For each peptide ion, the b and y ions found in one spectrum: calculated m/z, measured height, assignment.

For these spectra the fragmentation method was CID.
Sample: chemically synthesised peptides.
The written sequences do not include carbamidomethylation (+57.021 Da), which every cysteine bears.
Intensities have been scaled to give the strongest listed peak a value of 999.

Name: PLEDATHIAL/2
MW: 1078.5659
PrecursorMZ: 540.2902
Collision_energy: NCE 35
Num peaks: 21
203.139 50 y2
211.144 80 b2
316.223 10 y3
340.187 50 b3
382.682 310 b7 2+
435.222 30 y8 2+
439.224 500 b8 2+
453.282 80 y4
455.214 50 b4
474.743 999 b9 2+
491.764 30 y9 2+
526.251 70 b5
554.330 30 y5
625.367 50 y6
627.298 40 b6
740.394 60 y7
764.357 160 b7
869.436 230 y8
877.441 140 b8
948.479 190 b9
982.520 30 y9

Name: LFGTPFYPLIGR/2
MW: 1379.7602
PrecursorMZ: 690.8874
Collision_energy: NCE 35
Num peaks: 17
232.140 20 y2
261.160 80 b2
318.181 20 b3
419.229 220 b4
481.777 130 y8 2+
532.300 20 y9 2+
555.361 150 y5
560.811 10 y10 2+
634.345 20 y11 2+
663.350 10 b6
718.425 50 y6
826.413 30 b7
865.493 30 y7
962.546 999 y8
1063.594 10 y9
1120.615 120 y10
1149.634 30 b10

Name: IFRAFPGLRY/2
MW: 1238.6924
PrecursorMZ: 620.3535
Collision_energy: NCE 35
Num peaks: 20
182.081 40 y1
261.160 50 b2
338.182 30 y2
395.224 20 b7 2+
417.261 260 b3
451.266 30 y3
451.766 20 b8 2+
488.298 100 b4
490.277 170 y8 2+
508.288 80 y4
529.817 999 b9 2+
563.811 110 y9 2+
605.341 539 y5
635.366 420 b5
732.419 30 b6
752.409 240 y6
789.441 150 b7
823.446 589 y7
902.525 330 b8
1058.626 90 b9

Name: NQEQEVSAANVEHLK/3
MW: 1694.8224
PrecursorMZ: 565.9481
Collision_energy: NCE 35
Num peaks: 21
243.109 62 b2
370.208 10 y6 2+
372.151 21 b3
397.256 21 y3
405.727 21 y7 2+
441.246 21 y8 2+
484.762 73 y9 2+
526.298 42 y4
534.296 52 y10 2+
598.817 52 y11 2+
625.367 21 y5
629.253 21 b5
662.846 135 y12 2+
718.824 260 b13 2+
727.368 999 y13 2+
739.410 62 y6
775.366 10 b14 2+
791.397 31 y14 2+
810.447 42 y7
881.484 21 y8
968.516 31 y9

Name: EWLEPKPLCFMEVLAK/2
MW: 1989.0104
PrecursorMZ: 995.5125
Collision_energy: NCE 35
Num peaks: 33
316.129 50 b2
331.234 60 y3
429.213 80 b3
430.302 80 y4
558.256 90 b4
559.345 50 y5
604.314 90 y10 2+
650.823 30 b10 2+
655.309 20 b5
668.362 60 y11 2+
690.385 20 y6
716.888 659 y12 2+
780.865 270 b12 2+
783.404 30 b6
830.399 210 b13 2+
837.454 160 y7
880.456 20 b7
886.941 110 b14 2+
922.460 100 b15 2+
930.991 370 y15 2+
1110.569 20 y9
1153.571 20 b9
1207.621 739 y10
1300.639 20 b10
1335.716 50 y11
1431.680 30 b11
1432.769 999 y12
1560.723 70 b12
1561.812 130 y13
1659.791 90 b13
1674.896 20 y14
1772.875 70 b14
1843.912 30 b15

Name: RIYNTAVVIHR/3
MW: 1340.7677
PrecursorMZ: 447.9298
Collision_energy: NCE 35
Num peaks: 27
156.593 20 y2 2+
175.119 70 y1
213.135 80 y3 2+
262.669 230 y4 2+
270.192 20 b2
312.178 579 y2
324.677 190 b5 2+
347.722 70 y6 2+
360.195 200 b6 2+
398.245 70 y7 2+
409.730 140 b7 2+
425.262 789 y3
433.256 150 b3
459.264 50 b8 2+
515.806 70 b9 2+
524.330 999 y4
536.799 20 y9 2+
547.299 160 b4
584.335 130 b10 2+
593.341 40 y10 2+
623.399 739 y5
648.346 310 b5
694.436 70 y6
719.383 639 b6
818.452 290 b7
917.520 60 b8
1030.604 20 b9

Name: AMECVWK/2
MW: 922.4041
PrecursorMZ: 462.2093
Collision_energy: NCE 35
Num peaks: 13
147.113 30 y1
203.085 180 b2
332.127 30 b3
333.192 110 y2
361.171 40 y5 2+
426.691 130 y6 2+
432.261 30 y3
492.158 10 b4
591.227 60 b5
592.291 140 y4
721.334 999 y5
777.306 110 b6
852.374 30 y6

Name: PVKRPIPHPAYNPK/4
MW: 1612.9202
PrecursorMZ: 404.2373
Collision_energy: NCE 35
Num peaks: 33
147.113 20 y1
197.128 20 b2
241.166 20 b4 2+
244.166 30 y2
308.496 20 y8 3+
309.196 70 b8 3+
341.547 20 b9 3+
345.184 999 y6 2+
346.234 430 b6 2+
358.208 30 y3
365.226 130 b10 3+
378.542 20 y10 3+
394.761 100 b7 2+
413.714 10 y7 2+
419.580 30 b11 3+
430.575 20 y11 3+
457.595 130 b12 3+
462.240 40 y8 2+
463.290 799 b8 2+
473.274 410 y12 3+
481.325 20 b4
489.945 40 b13 3+
506.296 310 y13 3+
511.817 30 b9 2+
518.782 10 y9 2+
521.272 140 y4
547.335 50 b10 2+
567.309 40 y10 2+
592.309 110 y5
628.867 40 b11 2+
685.888 70 b12 2+
689.362 90 y6
691.461 30 b6

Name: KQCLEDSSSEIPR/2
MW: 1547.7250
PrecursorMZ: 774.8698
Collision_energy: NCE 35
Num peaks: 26
257.161 64 b2
272.172 451 y2
385.256 516 y3
417.191 54 b3
514.298 150 y4
518.224 86 b9 2+
530.276 97 b4
566.778 21 y10 2+
582.745 21 b10 2+
601.330 247 y5
646.793 64 y11 2+
659.318 172 b5
687.814 21 b12 2+
688.362 354 y6
710.822 365 y12 2+
861.377 64 b7
890.421 881 y8
948.409 54 b8
1019.464 827 y9
1035.441 32 b9
1132.548 559 y10
1164.484 311 b10
1277.568 419 b11
1292.579 999 y11
1374.621 54 b12
1420.637 226 y12

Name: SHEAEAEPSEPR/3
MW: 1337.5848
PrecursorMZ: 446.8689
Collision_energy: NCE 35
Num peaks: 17
201.111 20 y3 2+
272.172 40 y2
293.153 999 y5 2+
313.132 50 b6 2+
357.674 10 y6 2+
377.654 440 b7 2+
401.214 10 y3
425.178 10 b4
426.180 30 b8 2+
469.696 10 b9 2+
488.246 40 y4
534.217 20 b10 2+
554.221 50 b5
585.299 420 y5
625.258 70 b6
626.284 20 y11 2+
754.300 410 b7